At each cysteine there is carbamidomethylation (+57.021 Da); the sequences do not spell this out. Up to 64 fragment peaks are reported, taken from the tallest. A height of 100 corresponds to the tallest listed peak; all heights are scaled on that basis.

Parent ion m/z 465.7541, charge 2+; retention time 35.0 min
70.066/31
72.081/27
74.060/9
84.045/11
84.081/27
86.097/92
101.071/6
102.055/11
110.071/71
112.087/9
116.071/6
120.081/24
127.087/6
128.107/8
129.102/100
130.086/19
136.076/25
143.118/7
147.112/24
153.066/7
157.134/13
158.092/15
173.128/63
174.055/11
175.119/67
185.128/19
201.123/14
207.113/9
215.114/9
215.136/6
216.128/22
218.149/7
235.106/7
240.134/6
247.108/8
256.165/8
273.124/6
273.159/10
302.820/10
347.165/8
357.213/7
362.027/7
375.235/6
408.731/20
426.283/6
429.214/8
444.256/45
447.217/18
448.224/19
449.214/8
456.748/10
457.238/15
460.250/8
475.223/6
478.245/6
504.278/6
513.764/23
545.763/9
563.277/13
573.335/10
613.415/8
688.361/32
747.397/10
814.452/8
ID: none found

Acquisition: The specimen is from Mus musculus. The sample: strain: C57BL/6; material: jejunum enterocytes. The digestion used trypsin. Dissociation method: HCD.